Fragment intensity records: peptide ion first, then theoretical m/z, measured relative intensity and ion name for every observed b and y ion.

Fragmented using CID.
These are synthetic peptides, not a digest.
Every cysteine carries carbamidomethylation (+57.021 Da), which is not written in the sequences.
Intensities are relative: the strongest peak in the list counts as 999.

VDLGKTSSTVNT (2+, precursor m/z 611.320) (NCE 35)
(215.103 59) "b2"
(234.108 176) "y2"
(328.187 73) "b3"
(333.177 29) "y3"
(385.208 44) "b4"
(394.711 29) "b8++"
(434.225 44) "y4"
(445.235 59) "b9++"
(494.769 206) "b10++"
(504.272 602) "y10++"
(513.303 118) "b5"
(521.257 147) "y5"
(551.791 999) "b11++"
(561.786 88) "y11++"
(701.383 220) "b7"
(709.336 118) "y7"
(788.415 103) "b8"
(837.431 59) "y8"
(889.463 176) "b9"
(894.453 191) "y9"
(988.531 867) "b10"
(1007.537 118) "y10"
(1102.574 44) "b11"

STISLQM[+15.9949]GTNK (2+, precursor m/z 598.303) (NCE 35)
(189.087 40) "b2"
(261.156 90) "y2"
(302.171 50) "b3"
(362.203 50) "y3"
(389.203 100) "b4"
(404.205 20) "y7++"
(419.225 230) "y4"
(447.721 90) "y8++"
(502.287 110) "b5"
(504.263 959) "y9++"
(554.787 30) "y10++"
(566.260 440) "y5"
(630.346 80) "b6"
(694.319 619) "y6"
(777.381 110) "b7"
(807.403 310) "y7"
(834.403 30) "b8"
(894.435 999) "y8"
(935.450 60) "b9"
(1007.519 120) "y9"
(1049.493 80) "b10"

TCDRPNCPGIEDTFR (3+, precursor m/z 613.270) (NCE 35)
(212.121 10) "y3++"
(262.086 80) "b2"
(322.187 20) "y2"
(372.658 50) "b6++"
(377.113 40) "b3"
(390.698 30) "y6++"
(423.235 120) "y3"
(452.674 569) "b7++"
(467.735 589) "y8++"
(501.200 90) "b8++"
(529.711 270) "b9++"
(533.214 90) "b4"
(538.262 260) "y4"
(547.750 110) "y9++"
(586.253 410) "b10++"
(604.772 70) "y10++"
(650.774 150) "b11++"
(653.298 80) "y11++"
(667.305 999) "y5"
(708.288 80) "b12++"
(731.349 140) "y12++"
(744.309 100) "b6"
(758.811 20) "b13++"
(780.389 250) "y6"
(788.862 909) "y13++"
(832.346 10) "b14++"
(837.410 200) "y7"
(868.878 90) "y14++"
(904.340 340) "b7"
(934.463 539) "y8"
(1058.414 70) "b9"
(1171.498 20) "b10"

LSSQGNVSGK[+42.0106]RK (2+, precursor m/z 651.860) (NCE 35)
(201.123 30) "b2"
(303.214 50) "y2"
(358.724 20) "y6++"
(416.214 40) "b4"
(444.257 90) "y8++"
(473.235 100) "b5"
(500.757 80) "b10++"
(508.286 140) "y9++"
(530.341 190) "y4"
(551.802 999) "y10++"
(578.807 90) "b11++"
(587.278 300) "b6"
(595.318 589) "y11++"
(617.373 529) "y5"
(686.347 70) "b7"
(716.441 230) "y6"
(773.379 20) "b8"
(830.484 160) "y7"
(887.506 380) "y8"
(1000.506 40) "b10"
(1015.564 80) "y9"
(1102.596 190) "y10"
(1156.607 170) "b11"

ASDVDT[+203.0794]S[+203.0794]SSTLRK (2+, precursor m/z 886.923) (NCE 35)
(274.103 40) "b3"
(303.214 70) "y2"
(373.172 120) "b4"
(416.298 50) "y3"
(488.199 589) "b5"
(517.346 60) "y4"
(604.378 180) "y5"
(643.328 599) "y8++"
(691.410 190) "y6"
(700.841 80) "y9++"
(750.375 969) "y10++"
(807.889 170) "y11++"
(981.521 200) "y7"
(1082.437 999) "b7"
(1285.648 909) "y8"
(1400.675 130) "y9"
(1626.734 90) "b12"

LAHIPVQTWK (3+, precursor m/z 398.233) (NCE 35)
(147.113 35) "y1"
(217.624 35) "y3++"
(266.666 228) "b5++"
(281.653 193) "y4++"
(316.200 754) "b6++"
(322.187 158) "b3"
(331.187 70) "y5++"
(333.192 70) "y2"
(379.713 193) "y6++"
(380.229 824) "b7++"
(430.753 35) "b8++"
(434.240 719) "y3"
(435.271 333) "b4"
(436.255 105) "y7++"
(504.785 53) "y8++"
(523.793 35) "b9++"
(532.324 280) "b5"
(540.303 193) "y9++"
(562.298 999) "y4"
(631.393 245) "b6"
(661.367 35) "y5"
(758.420 53) "y6"
(759.451 35) "b7"

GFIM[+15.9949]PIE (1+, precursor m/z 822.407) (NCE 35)
(261.145 60) "y2"
(318.181 200) "b3"
(358.197 899) "y3"
(465.217 999) "b4"
(505.233 440) "y4"
(562.269 90) "b5"
(618.317 150) "y5"
(675.353 909) "b6"

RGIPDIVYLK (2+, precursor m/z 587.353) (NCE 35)
(214.130 10) "b2"
(260.197 130) "y2"
(327.214 30) "b3"
(376.227 90) "b7++"
(423.260 310) "y3"
(424.267 50) "b4"
(457.758 100) "b8++"
(514.300 20) "b9++"
(522.329 90) "y4"
(539.294 639) "b5"
(635.413 509) "y5"
(652.378 270) "b6"
(750.440 30) "y6"
(751.446 999) "b7"
(847.492 70) "y7"
(914.509 819) "b8"
(1017.598 40) "y9"
(1027.594 579) "b9"

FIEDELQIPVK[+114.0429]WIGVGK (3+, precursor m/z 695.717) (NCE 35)
(261.160 50) "b2"
(360.224 10) "y4"
(390.202 10) "b3"
(549.327 270) "y9++"
(605.869 30) "y10++"
(634.272 10) "b5"
(659.388 20) "y6"
(669.898 10) "y11++"
(726.440 20) "y12++"
(747.356 10) "b6"
(790.962 20) "y13++"
(848.475 60) "y14++"
(875.415 20) "b7"
(912.996 999) "y15++"
(969.538 30) "y16++"
(988.499 40) "b8"
(1097.647 70) "y9"

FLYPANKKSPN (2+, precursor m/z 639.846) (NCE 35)
(230.114 100) "y2"
(261.160 260) "b2"
(317.146 50) "y3"
(379.711 130) "y7++"
(424.223 110) "b3"
(428.238 470) "y8++"
(445.241 20) "y4"
(509.769 999) "y9++"
(521.276 50) "b4"
(525.293 180) "b9++"
(566.311 80) "y10++"
(573.336 609) "y5"
(592.313 160) "b5"
(687.378 20) "y6"
(706.356 20) "b6"
(758.416 140) "y7"
(834.451 20) "b7"
(855.468 809) "y8"
(962.546 140) "b8"
(1018.532 110) "y9"
(1049.578 200) "b9"
(1146.631 60) "b10"